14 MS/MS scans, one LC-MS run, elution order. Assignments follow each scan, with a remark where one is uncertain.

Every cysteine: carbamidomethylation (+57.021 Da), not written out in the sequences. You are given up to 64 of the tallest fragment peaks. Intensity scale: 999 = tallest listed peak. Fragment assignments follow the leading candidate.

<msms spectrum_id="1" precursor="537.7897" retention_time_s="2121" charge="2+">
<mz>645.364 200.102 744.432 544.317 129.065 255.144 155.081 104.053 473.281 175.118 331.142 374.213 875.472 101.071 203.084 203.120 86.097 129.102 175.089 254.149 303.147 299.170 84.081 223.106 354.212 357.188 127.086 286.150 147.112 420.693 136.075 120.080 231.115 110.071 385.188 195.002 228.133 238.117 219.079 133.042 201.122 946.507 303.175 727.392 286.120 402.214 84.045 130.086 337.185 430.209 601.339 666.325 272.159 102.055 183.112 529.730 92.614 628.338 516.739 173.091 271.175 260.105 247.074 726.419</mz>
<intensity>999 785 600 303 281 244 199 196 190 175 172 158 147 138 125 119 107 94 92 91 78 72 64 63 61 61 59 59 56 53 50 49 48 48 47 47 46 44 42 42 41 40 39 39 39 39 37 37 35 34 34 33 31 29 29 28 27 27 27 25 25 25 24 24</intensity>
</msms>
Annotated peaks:
ion	m/z
y(1)	175.118
y(2)	303.175
y(3)	374.213
y(4)	473.281
y(5)	544.317
y(6)	645.364
y(7)	744.432
y(8)	875.472
y(9)	946.507
b(2)	129.065
b(3)	200.102
b(4)	331.142
b(5)	430.209
y(2)-NH3	286.150
y(3)-NH3	357.188
y(6)-NH3	628.338
y(7)-H2O	726.419
a(2)	101.071
a(4)	303.147
a(5)	402.214
TA-H2O internal	155.081
TA internal	173.091
AM-CO internal	175.089
VT-H2O internal	183.112
VT internal	201.122
AM internal	203.084
MV-CO internal	203.120
MV internal	231.115
VTA-H2O internal	254.149
VTA internal	272.159
VAQ internal	299.170
Imm-Q-NH3	84.045
Imm-M	104.053
Ranking: {"GAAMVTAVAQR": "99%"}
Share of listed intensity explained: 77% | Residues whose order the peaks leave open: G1-A2

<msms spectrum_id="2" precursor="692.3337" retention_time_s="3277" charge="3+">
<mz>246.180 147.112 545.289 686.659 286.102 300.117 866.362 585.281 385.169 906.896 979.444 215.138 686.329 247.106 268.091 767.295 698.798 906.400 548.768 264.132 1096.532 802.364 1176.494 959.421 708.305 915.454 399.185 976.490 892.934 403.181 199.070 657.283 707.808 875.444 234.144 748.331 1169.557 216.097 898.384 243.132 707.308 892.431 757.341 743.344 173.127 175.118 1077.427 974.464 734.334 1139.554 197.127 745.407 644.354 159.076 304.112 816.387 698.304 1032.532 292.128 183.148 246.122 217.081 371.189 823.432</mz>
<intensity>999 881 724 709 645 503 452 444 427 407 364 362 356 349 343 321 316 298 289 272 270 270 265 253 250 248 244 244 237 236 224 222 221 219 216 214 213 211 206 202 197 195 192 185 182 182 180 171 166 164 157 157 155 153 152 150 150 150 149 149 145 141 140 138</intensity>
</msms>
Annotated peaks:
ion	m/z
y(1)	147.112
y(2)	246.180
y(5)	545.289
y(6)	644.354
y(7)	745.407
y(15)++	892.431
b(2)	292.128
b(8)-NH3	1077.427
b(9)-NH3	1176.494
b(10)-NH3++	657.283
b(11)-H2O++	707.308
b(11)-NH3++	707.808
b(12)-NH3++	757.341
b(15)-H2O++	906.400
b(15)-NH3++	906.896
a(2)	264.132
precursor-H2O+++	686.329
precursor-NH3+++	686.659
PSD internal	300.117
VPSD internal	399.185
b(11)-NH3++ M+1	708.305
y(15)++ M+1	892.934
Ranking: {"QYEDCLREVHTVPSDVK": "90%"}
Share of listed intensity explained: 43% | Residues whose order the peaks leave open: Q1-Y2, E3-H10, P13-D15

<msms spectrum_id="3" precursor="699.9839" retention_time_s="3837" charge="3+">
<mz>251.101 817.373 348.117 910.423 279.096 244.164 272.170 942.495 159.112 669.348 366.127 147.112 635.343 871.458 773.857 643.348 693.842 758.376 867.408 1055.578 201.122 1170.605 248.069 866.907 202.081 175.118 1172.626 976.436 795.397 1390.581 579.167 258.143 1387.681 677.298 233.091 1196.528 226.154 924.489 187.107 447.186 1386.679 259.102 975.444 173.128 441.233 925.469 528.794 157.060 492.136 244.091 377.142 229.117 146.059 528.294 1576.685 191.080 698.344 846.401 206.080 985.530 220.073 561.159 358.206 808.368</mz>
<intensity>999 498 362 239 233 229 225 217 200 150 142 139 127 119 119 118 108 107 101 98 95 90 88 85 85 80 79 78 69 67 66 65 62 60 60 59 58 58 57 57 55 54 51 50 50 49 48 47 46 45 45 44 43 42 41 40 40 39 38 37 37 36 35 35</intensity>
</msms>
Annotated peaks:
ion	m/z
y(1)	147.112
y(2)	244.164
y(3)	358.206
y(5)	643.348
y(6)	758.376
y(7)	871.458
y(8)	942.495
y(9)	1055.578
y(9)++	528.294
y(10)	1170.605
y(12)	1386.679
y(12)++	693.842
y(13)++	773.857
y(14)++	817.373
y(15)++	866.907
y(16)++	910.423
b(2)	279.096
b(3)	366.127
y(2)-H2O	226.154
y(8)-H2O	924.489
y(8)-NH3	925.469
y(14)-H2O++	808.368
b(3)-H2O	348.117
b(4)-H2O	447.186
a(2)	251.101
SV-CO internal	159.112
SV internal	187.107
DI-CO internal	201.122
SC-CO internal	220.073
DI internal	229.117
EN internal	244.091
SC internal	248.069
CSED internal	492.136
y(9)++ M+1	528.794
y(15)++ M+1	867.408
y(12) M+1	1387.681
Ranking: {"DYSVSCSEDIAIDRENPK": "99%"}
Share of listed intensity explained: 73% | Residues whose order the peaks leave open: D1-Y2, S7-E8, R14-E15

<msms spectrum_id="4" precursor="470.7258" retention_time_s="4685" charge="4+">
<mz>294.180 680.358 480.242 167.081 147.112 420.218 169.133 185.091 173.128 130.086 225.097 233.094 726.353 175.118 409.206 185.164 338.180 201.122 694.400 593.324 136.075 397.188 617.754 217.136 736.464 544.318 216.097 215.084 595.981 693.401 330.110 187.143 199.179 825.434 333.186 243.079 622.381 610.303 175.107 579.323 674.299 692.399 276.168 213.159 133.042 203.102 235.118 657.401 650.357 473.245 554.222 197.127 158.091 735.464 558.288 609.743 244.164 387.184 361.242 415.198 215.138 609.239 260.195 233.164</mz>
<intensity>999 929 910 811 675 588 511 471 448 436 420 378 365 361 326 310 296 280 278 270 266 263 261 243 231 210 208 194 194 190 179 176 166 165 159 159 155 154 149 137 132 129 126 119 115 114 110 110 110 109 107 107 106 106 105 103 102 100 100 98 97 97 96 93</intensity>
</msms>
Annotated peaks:
ion	m/z
y(1)	175.118
y(2)	276.168
y(3)	333.186
y(4)	420.218
b(2)	225.097
b(3)	338.180
b(10)++	617.754
b(11)++	674.299
y(1)-NH3	158.091
b(10)-NH3++	609.239
Imm-C(cam)	133.042
b(10)-NH3++ M+1	609.743
Ranking: {"SHLLNCCPHDILSGTR": "99%"}
Share of listed intensity explained: 17% | Residues whose order the peaks leave open: S1-H2, L4-D10

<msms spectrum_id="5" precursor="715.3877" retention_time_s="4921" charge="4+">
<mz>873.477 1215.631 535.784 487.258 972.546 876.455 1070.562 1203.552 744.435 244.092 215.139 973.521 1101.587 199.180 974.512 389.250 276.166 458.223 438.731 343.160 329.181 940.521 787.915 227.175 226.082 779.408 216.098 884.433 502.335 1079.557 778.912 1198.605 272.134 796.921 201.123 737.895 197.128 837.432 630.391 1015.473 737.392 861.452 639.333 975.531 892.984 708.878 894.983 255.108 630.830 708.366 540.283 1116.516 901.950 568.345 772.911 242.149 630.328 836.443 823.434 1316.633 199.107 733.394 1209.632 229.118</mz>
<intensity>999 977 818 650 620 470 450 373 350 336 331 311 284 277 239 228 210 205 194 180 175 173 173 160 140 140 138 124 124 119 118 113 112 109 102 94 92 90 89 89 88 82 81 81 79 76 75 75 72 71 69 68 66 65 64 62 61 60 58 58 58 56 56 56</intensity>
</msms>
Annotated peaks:
ion	m/z
y(5)	708.366
y(6)	779.408
y(7)	876.455
y(7)++	438.731
y(8)++	487.258
y(9)	1070.562
y(9)++	535.784
b(2)	272.134
b(7)	823.434
b(9)	1079.557
b(9)++	540.283
b(11)++	639.333
b(14)++	796.921
b(16)++	894.983
b(2)-NH3	255.108
b(11)-H2O++	630.328
b(13)-H2O++	737.392
b(14)-H2O++	787.915
b(15)-H2O++	836.443
b(11)-H2O++ M+1	630.830
b(13)-H2O++ M+1	737.895
Ranking: {"DRPKPTQQQPTLTTPVPPPAEYQLR": "90%"}
Share of listed intensity explained: 32% | Residues whose order the peaks leave open: D1-R2, P3-Q7, P10-T11, L12-T14, P15-V16, E21-R25

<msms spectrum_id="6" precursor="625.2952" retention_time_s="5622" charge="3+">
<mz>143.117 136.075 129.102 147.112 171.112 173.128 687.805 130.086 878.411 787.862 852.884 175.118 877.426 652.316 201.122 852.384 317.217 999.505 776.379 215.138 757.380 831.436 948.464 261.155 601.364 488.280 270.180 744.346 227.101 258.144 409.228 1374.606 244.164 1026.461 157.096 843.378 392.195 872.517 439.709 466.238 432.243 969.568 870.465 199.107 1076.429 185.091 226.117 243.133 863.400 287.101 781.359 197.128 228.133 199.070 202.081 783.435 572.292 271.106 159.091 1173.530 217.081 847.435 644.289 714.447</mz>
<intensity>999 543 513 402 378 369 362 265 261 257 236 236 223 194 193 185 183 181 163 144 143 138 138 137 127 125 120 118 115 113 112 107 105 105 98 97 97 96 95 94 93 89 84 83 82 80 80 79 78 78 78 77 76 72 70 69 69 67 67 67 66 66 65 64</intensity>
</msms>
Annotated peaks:
ion	m/z
y(1)	147.112
y(3)	317.217
y(4)	432.243
y(7)	863.400
y(8)	1026.461
y(9)	1173.530
y(10)++	644.289
y(11)	1374.606
y(11)++	687.805
y(12)++	744.346
y(13)++	787.862
y(14)++	852.384
b(2)	171.112
y(1)-H2O	129.102
y(1)-NH3	130.086
y(14)-H2O++	843.378
a(2)	143.117
SI-CO internal	173.128
ES-H2O internal	199.070
SI internal	201.122
SN internal	202.081
LE-CO internal	215.138
ES internal	217.081
LE internal	243.133
Imm-Y	136.075
y(14)++ M+1	852.884
Ranking: {"GLESISNFYCRDDGLK": "99%"}
Share of listed intensity explained: 58% | Residues whose order the peaks leave open: G1-L2, C10-D12, G14-L15

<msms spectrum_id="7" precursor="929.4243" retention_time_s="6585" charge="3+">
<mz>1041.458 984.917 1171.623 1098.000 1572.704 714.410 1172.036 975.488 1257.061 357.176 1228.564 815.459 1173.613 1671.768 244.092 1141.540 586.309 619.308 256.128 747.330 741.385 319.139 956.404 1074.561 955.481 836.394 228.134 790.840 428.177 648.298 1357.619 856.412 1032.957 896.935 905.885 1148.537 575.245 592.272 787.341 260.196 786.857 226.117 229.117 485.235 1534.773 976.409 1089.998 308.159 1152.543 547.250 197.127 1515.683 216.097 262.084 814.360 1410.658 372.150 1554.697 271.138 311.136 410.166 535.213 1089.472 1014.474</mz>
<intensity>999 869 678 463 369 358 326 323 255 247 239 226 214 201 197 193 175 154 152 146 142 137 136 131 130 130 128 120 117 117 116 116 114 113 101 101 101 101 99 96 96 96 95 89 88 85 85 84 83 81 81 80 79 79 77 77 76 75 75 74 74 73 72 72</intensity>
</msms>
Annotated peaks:
ion	m/z
y(4)	619.308
y(8)	1089.472
y(12)++	790.840
y(14)++	905.885
y(15)++	956.404
y(16)++	984.917
y(17)++	1041.458
y(18)++	1098.000
y(20)++	1228.564
y(21)++	1257.061
b(6)	592.272
y(6)-NH3	814.360
y(16)-NH3++	976.409
y(17)-NH3++	1032.957
b(3)-H2O	256.128
b(5)-NH3	428.177
b(6)-NH3	575.245
VGN internal	271.138
GNF internal	319.139
Ranking: {"SSVGNFILGTTEFNTEEEPDRCQR": "90%"}
Share of listed intensity explained: 39% | Residues whose order the peaks leave open: S1-V3, N5-F6, T11-E12, F13-E16, E17-D20, R21-R24
Further peaks fit a co-eluting peptide: IDQQYLNEIVGGTESGEVDTQHDLK [z=3] - b(2) 229.117, y(2) 260.196, b(3) 357.176, b(4) 485.235, b(5) 648.298, y(6) 741.385, y(7) 856.412, y(8) 955.481, y(10) 1141.540, y(12) 1357.619, y(14) 1515.683, y(15) 1572.704, y(16) 1671.768

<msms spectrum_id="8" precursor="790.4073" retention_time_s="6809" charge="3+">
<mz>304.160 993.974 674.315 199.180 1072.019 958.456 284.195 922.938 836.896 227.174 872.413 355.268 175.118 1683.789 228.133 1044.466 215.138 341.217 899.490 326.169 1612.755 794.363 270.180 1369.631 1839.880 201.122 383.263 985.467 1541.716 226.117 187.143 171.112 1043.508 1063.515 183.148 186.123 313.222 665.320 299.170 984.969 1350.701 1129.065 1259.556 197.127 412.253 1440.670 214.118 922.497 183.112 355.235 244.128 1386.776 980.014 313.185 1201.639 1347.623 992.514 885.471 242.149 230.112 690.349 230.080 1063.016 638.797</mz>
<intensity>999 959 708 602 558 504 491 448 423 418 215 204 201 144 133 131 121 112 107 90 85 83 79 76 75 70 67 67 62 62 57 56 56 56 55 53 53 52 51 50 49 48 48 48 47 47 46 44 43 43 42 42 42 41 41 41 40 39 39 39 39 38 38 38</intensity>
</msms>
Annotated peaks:
ion	m/z
y(1)	175.118
y(2)	304.160
y(5)	665.320
y(6)	794.363
y(10)++	638.797
y(11)	1347.623
y(11)++	674.315
y(14)++	836.896
y(15)++	872.413
y(16)++	922.938
y(17)++	958.456
y(18)++	993.974
y(19)++	1043.508
y(20)++	1072.019
b(2)	227.174
b(3)	284.195
b(4)	383.263
y(10)-NH3	1259.556
y(18)-H2O++	984.969
y(18)-NH3++	985.467
y(20)-H2O++	1063.016
y(20)-NH3++	1063.515
a(2)	199.180
a(4)	355.268
LG internal	171.112
AAT-H2O internal	226.117
GVA internal	228.133
VAA internal	242.149
AAT internal	244.128
LGV internal	270.180
GVAA internal	299.170
PLD internal	326.169
LGVA internal	341.217
Ranking: {"LLGVAATAPLDAPNRDEVFDER": "99%"}
Share of listed intensity explained: 81% | Residues whose order the peaks leave open: P9-D11, P13-D16, V18-D20

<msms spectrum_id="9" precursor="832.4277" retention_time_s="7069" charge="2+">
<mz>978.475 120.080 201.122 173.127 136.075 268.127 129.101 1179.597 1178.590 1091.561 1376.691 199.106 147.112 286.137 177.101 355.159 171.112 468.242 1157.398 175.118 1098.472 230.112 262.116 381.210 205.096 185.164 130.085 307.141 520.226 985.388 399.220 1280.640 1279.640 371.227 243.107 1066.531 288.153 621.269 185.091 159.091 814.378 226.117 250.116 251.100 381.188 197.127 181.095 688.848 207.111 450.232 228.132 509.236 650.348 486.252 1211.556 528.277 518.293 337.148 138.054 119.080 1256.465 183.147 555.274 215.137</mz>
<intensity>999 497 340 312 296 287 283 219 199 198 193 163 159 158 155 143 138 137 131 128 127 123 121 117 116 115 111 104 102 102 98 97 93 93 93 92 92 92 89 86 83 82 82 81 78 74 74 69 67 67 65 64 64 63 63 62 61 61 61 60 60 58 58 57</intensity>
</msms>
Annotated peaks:
ion	m/z
y(1)	175.118
y(4)	520.226
y(5)	621.269
y(8)	978.475
y(9)	1091.561
y(10)	1178.590
y(11)	1279.640
y(12)	1376.691
y(12)++	688.848
b(2)	201.122
b(3)	288.153
b(5)	486.252
y(7)-NH3	814.378
b(5)-H2O	468.242
b(6)-H2O	555.274
a(2)	173.127
PT-CO internal	171.112
PT-H2O internal	181.095
SP internal	185.091
LT-H2O internal	197.127
PT internal	199.106
LT internal	215.137
SPT-H2O internal	268.127
SPT internal	286.137
LSPT internal	399.220
Imm-F	120.080
y(10) M+1	1179.597
y(11) M+1	1280.640
Ranking: {"SLSPTSIFPLTGCQR": "99%"}
Share of listed intensity explained: 58% | Residues whose order the peaks leave open: S1-L2, F8-L10, G12-Q14

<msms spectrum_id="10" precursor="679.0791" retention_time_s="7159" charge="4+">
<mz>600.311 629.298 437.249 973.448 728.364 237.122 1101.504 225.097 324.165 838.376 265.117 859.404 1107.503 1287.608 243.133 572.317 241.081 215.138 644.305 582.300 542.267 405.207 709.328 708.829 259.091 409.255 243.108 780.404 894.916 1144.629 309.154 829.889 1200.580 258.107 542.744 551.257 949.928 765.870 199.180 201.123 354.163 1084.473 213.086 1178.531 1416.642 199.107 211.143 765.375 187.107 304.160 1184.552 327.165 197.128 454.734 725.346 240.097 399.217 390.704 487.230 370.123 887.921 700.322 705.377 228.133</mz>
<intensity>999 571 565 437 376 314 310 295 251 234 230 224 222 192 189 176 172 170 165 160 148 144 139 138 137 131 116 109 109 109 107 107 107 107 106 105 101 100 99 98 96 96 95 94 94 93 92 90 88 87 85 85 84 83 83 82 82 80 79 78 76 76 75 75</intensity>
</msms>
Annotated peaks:
ion	m/z
y(2)	304.160
y(3)	405.207
y(4)	542.267
y(5)	629.298
y(6)	728.364
y(7)	859.404
y(8)	973.448
y(8)++	487.230
y(9)	1101.504
y(9)++	551.257
y(10)	1200.580
y(11)	1287.608
y(11)++	644.305
y(12)	1416.642
y(12)++	708.829
y(13)++	765.375
y(14)++	829.889
b(2)	225.097
b(3)	324.165
b(4)	437.249
b(5)	600.311
b(10)	1184.552
y(9)-NH3	1084.473
y(9)-NH3++	542.744
y(16)-NH3++	949.928
b(5)-H2O	582.300
b(7)-H2O	780.404
b(7)-H2O++	390.704
b(8)-H2O++	454.734
a(4)	409.255
a(5)	572.317
SV internal	187.107
PT internal	199.107
EL-CO internal	215.138
VQ internal	228.133
QE-H2O internal	240.097
EE-H2O internal	241.081
QN internal	243.108
EL internal	243.133
QE internal	258.107
EE internal	259.091
PTQ-H2O internal	309.154
PTQ internal	327.165
y(12)++ M+1	709.328
y(13)++ M+1	765.870
Ranking: {"HSVIYPTQEELESVQNMVSHTER": "99%"}
Share of listed intensity explained: 78% | Residues whose order the peaks leave open: H1-S2, P6-E9, E22-R23

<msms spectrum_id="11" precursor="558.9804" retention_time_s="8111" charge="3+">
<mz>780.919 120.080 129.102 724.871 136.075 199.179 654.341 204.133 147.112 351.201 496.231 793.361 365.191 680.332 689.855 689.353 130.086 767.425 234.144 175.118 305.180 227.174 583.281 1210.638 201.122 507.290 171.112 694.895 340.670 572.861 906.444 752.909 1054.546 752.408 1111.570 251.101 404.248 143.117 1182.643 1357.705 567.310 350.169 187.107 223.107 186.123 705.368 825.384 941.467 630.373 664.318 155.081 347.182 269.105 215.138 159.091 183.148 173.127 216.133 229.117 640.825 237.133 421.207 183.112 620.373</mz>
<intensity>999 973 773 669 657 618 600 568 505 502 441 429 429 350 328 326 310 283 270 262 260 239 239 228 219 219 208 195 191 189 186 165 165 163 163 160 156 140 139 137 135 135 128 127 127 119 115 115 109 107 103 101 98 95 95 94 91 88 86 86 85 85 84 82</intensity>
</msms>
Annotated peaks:
ion	m/z
y(1)	175.118
y(6)	825.384
y(9)++	640.825
y(10)++	689.353
y(11)++	724.871
b(2)	227.174
a(2)	199.179
Imm-F	120.080
Imm-Y	136.075
Imm-W	159.091
y(10)++ M+1	689.855
Ranking: {"IIAPWRIPEFYNR": "75%", "something unlisted": "25%"}

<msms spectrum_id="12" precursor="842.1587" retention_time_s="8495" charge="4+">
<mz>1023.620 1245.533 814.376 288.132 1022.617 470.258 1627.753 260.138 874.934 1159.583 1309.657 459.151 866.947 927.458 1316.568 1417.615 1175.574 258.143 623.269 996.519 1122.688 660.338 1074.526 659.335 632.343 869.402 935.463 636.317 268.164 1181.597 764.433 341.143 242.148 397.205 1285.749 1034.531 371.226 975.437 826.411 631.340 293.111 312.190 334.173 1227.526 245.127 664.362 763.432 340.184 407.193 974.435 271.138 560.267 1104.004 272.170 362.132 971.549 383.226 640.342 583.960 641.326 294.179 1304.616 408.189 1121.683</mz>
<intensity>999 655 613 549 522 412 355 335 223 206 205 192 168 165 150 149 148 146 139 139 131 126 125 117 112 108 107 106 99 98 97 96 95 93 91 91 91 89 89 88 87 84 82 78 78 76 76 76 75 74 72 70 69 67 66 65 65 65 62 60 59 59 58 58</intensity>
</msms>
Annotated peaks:
ion	m/z
y(5)	636.317
y(8)	935.463
y(9)	1034.531
y(10)	1181.597
y(12)	1309.657
y(16)++	874.934
y(20)++	1104.004
b(3)	334.173
b(8)	826.411
b(10)	996.519
b(11)	1159.583
Ranking: {"GYIANLGHGLYPDMDPENVGAFVEAVHQHSK": "90%"}
Share of listed intensity explained: 14% | Residues whose order the peaks leave open: G1-I3, A4-H8, G9-L10, P12-D15, P16-V19, G20-A21, E24-V26, H27-K31

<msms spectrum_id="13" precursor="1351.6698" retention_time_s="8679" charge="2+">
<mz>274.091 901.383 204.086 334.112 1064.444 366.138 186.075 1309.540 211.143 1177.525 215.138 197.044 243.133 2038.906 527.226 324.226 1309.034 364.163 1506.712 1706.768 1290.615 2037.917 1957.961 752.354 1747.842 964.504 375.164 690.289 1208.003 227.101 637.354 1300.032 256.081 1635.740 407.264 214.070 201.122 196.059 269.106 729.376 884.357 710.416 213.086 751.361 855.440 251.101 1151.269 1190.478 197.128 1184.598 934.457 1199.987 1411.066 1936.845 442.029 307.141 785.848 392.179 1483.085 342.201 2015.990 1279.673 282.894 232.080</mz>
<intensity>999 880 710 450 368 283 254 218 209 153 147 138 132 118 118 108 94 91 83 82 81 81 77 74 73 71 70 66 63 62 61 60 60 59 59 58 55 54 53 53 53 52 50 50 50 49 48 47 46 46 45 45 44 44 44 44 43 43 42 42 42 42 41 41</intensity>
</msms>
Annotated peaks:
ion	m/z
y(2)	307.141
y(3)	364.163
y(4)	527.226
y(5)	690.289
y(7)	901.383
y(8)	1064.444
y(9)	1177.525
y(10)	1290.615
y(13)	1635.740
y(14)	1706.768
y(16)	1936.845
y(17)	2037.917
b(2)	243.133
b(3)	342.201
y(7)-NH3	884.357
a(2)	215.138
PIL internal	324.226
YPN internal	375.164
y(17) M+1	2038.906
Ranking: {"EIVPILTTEAESEILYPNYYGCK": "99%"}
Share of listed intensity explained: 34% | Residues whose order the peaks leave open: E1-I2, P4-L6, T8-E9, E11-E13, P17-N18, C22-K23

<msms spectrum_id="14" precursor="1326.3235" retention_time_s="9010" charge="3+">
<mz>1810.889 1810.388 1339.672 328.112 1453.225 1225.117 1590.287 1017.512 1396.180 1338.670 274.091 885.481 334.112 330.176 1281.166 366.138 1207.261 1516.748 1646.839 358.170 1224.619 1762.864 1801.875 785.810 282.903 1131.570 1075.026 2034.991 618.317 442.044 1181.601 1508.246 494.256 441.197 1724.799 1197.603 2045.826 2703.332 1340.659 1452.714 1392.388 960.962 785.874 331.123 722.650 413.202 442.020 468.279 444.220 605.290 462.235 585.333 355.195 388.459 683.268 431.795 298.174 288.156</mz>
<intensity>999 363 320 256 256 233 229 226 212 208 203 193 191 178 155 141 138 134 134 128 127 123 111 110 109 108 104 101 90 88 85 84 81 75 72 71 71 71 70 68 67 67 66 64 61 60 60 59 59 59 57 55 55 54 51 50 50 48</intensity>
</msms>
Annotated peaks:
ion	m/z
y(5)	618.317
y(16)++	960.962
y(17)++	1017.512
y(18)++	1075.026
y(19)++	1131.570
y(21)++	1224.619
y(22)++	1281.166
y(23)++	1338.670
y(24)++	1396.180
y(25)++	1452.714
y(26)++	1516.748
y(27)++	1590.287
y(28)++	1646.839
y(31)++	1810.388
b(4)	358.170
y(26)-NH3++	1508.246
y(31)-NH3++	1801.875
b(17)-H2O	1810.889
a(4)	330.176
PDD internal	328.112
ENS internal	331.123
PDDI internal	441.197
y(21)++ M+1	1225.117
Ranking: {"NSGVPDDIFQLDDLSVLDLSYNQLSEIPRDLENSR": "90%"}
Share of listed intensity explained: 56% | Residues whose order the peaks leave open: N1-V4, P5-D7, S15-V16, S20-D30, L31-R35

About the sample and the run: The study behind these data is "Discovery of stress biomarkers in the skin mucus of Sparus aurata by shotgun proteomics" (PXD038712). Taxon: Sparus aurata. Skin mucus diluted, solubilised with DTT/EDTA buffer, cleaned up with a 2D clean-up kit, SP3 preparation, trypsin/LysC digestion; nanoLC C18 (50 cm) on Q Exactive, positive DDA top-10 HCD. Sample details: material: skin mucus; treatment: hypoxia. Proteins were digested with trypsin. Run on Q Exactive.